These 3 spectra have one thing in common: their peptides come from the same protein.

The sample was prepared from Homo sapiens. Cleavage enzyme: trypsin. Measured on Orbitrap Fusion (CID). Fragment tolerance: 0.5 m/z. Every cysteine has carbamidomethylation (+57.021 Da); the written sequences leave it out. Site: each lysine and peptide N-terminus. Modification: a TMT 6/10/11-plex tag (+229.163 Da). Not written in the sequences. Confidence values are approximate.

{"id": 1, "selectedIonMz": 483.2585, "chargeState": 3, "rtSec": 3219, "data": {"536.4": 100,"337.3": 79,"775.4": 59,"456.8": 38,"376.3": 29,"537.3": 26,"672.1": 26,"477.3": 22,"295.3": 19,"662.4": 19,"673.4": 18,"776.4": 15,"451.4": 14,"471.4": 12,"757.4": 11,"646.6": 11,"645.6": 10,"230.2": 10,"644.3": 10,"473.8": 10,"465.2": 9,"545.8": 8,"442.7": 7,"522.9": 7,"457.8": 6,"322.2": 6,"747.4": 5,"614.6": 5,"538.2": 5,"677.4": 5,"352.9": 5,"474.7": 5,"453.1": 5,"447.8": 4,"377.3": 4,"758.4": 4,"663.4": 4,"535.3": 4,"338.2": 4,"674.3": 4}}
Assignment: EESSIHCK
Posterior probability: 99%
Not ruled out: none in contention
Marked peaks: 337.3 is y3 2+; 376.3 is y1; 377.3 is y1 iso1; 447.8 is b6-H2O 2+; 456.8 is b6 2+; 477.3 is precursor-H2O 3+; 536.4 is y2; 537.3 is y2 iso1; 644.3 is b4-H2O; 662.4 is b4; 663.4 is b4 iso1; 673.4 is y3; 674.3 is y3 iso1; 757.4 is b5-H2O; 758.4 is b5-H2O iso1; 775.4 is b5; 776.4 is b5 iso1

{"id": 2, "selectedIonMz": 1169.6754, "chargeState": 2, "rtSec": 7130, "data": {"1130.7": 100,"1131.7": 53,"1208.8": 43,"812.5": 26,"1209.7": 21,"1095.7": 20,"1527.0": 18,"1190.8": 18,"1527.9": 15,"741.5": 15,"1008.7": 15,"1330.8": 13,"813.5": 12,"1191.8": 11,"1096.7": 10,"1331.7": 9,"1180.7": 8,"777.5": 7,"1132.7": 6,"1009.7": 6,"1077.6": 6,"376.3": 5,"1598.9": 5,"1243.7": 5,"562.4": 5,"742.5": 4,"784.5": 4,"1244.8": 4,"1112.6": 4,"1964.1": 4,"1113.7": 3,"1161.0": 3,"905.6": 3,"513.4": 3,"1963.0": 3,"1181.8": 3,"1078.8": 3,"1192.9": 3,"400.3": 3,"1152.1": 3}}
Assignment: LGLGGNAPVSIPQQSQSVK
Posterior probability: 99%
Not ruled out: none in contention
Marked peaks: 376.3 is y1; 400.3 is b2; 513.4 is b3; 562.4 is y3; 741.5 is b6; 742.5 is b6 iso1; 777.5 is y5; 784.5 is a7; 812.5 is b7; 813.5 is b7 iso1; 905.6 is y6; 1008.7 is b9; 1009.7 is b9 iso1; 1077.6 is b10-H2O; 1095.7 is b10; 1096.7 is b10 iso1; 1112.6 is y8-H2O; 1130.7 is y8; 1131.7 is y8 iso1; 1180.7 is a11; 1190.8 is b11-H2O; 1208.8 is b11; 1209.7 is b11 iso1; 1243.7 is y9; 1244.8 is y9 iso1; 1330.8 is y10; 1331.7 is y10 iso1; 1527.0 is y12; 1527.9 is y12 iso1; 1963.0 is b18; 1964.1 is b18 iso1

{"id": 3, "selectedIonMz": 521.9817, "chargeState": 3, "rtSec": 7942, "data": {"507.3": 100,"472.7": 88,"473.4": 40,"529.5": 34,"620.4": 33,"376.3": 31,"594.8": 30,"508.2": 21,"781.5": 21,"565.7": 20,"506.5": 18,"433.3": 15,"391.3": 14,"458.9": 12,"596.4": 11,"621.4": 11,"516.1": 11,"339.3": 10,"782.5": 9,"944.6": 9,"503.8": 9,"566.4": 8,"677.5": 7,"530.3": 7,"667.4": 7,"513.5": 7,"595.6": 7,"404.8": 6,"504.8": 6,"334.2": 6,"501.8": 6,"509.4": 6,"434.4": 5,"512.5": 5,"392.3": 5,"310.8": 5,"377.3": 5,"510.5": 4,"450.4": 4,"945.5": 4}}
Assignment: VPAVANYIMK
Posterior probability: 99%
Not ruled out: none in contention
Marked peaks: 310.8 is y3 2+; 334.2 is b5 2+; 376.3 is y1; 377.3 is y1 iso1; 391.3 is b6 2+; 472.7 is b7 2+; 507.3 is y2; 508.2 is y2 iso1; 516.1 is precursor-H2O 3+; 529.5 is b8 2+; 594.8 is b9 2+; 596.4 is b4; 620.4 is y3; 621.4 is y3 iso1; 667.4 is b5; 781.5 is b6; 782.5 is b6 iso1; 944.6 is b7; 945.5 is b7 iso1

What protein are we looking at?
Activity-dependent neuroprotector homeobox protein (ADNP, Q9H2P0).

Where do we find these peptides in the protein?
EESSIHCK (217-224), LGLGGNAPVSIPQQSQSVK (349-367), VPAVANYIMK (474-483).

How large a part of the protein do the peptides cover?
The peptides cover 37 of the 1102 residues, i.e. 3%.